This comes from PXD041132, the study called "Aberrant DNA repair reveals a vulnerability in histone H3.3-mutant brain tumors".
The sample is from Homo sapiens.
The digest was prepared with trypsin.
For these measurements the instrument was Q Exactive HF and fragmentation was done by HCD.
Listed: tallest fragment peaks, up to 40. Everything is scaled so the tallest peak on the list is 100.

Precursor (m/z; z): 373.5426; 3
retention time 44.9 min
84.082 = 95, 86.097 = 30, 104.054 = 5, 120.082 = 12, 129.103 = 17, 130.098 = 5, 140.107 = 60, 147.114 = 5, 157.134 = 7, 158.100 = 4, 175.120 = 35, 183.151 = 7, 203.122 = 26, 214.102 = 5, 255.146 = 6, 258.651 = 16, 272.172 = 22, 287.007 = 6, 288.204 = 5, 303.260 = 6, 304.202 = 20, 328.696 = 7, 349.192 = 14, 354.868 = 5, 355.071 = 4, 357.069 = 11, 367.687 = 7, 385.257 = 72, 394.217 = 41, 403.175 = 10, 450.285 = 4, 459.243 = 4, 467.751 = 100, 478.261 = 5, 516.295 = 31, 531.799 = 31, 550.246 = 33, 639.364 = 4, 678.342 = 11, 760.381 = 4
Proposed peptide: K(prop)FMRDPIR
Estimated confidence: 0.80
Also possible: (prop)-KFMRDPIR (0.05)
These differ only in where the modification sits.
Observed mass: 1117.606 Da
Explained peaks, assuming the first:
| m/z | ion |
|---|---|
| 175.120 | y1 |
| 288.204 | y2 |
| 385.257 | y3 |
| 328.696 | y5^2 |
| 394.217 | y6^2 |
| 467.751 | y7^2 |
| 367.687 | b5^2 |
| 639.364 | y5-NH3 |
| 157.134 | a1 |
| 304.202 | a2 |
| 403.175 | MRD internal |
| 550.246 | FMRD internal |
| 86.097 | immonium L/I |
| 104.054 | immonium M |
| 120.082 | immonium F |